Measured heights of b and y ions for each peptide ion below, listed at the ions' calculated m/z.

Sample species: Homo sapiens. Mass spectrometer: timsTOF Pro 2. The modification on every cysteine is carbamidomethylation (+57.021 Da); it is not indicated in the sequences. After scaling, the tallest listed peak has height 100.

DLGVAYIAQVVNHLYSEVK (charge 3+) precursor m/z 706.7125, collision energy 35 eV
- 1386.738 (10) y12
- 1315.700 (51) y11
- 1187.642 (30) y10
- 989.505 (92) y8
- 875.462 (58) y7
- 738.403 (48) y6
- 658.354 (70) y11 2+
- 625.319 (90) y5
- 594.325 (100) y10 2+
- 286.140 (10) b3
- 229.118 (52) b2

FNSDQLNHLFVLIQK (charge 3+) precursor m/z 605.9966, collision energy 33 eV
- 1541.811 (46) b13
- 1315.643 (30) b11
- 1224.746 (46) y10
- 1216.575 (38) b10
- 1111.662 (22) y9
- 1069.506 (56) b9
- 997.619 (81) y8
- 860.560 (49) y7
- 835.438 (9) b14 2+
- 834.957 (90) y14 2+
- 819.363 (73) b7
- 777.936 (67) y13 2+
- 747.476 (54) y6
- 734.420 (91) y12 2+
- 658.325 (70) b11 2+
- 612.877 (83) y10 2+
- 600.408 (45) y5
- 592.236 (88) b5
- 556.335 (50) y9 2+
- 501.340 (54) y4
- 499.313 (83) y8 2+
- 464.178 (56) b4
- 388.255 (72) y3
- 262.119 (100) b2

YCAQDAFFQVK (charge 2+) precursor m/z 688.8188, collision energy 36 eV
- 1213.567 (35) y10
- 1053.536 (77) y9
- 982.499 (7) y8
- 854.441 (60) y7
- 739.414 (15) y6
- 709.261 (50) b6
- 668.377 (73) y5
- 638.224 (37) b5
- 521.308 (32) y4
- 395.138 (55) b3
- 374.240 (66) y3
- 324.101 (57) b2
- 246.181 (100) y2

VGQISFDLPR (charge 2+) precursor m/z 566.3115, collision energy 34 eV
- 1032.547 (31) y9
- 975.526 (32) y8
- 847.467 (100) y7
- 734.383 (88) y6
- 647.351 (57) y5
- 500.283 (37) y4
- 485.272 (8) b5
- 398.240 (40) b4
- 385.256 (56) y3
- 285.156 (90) b3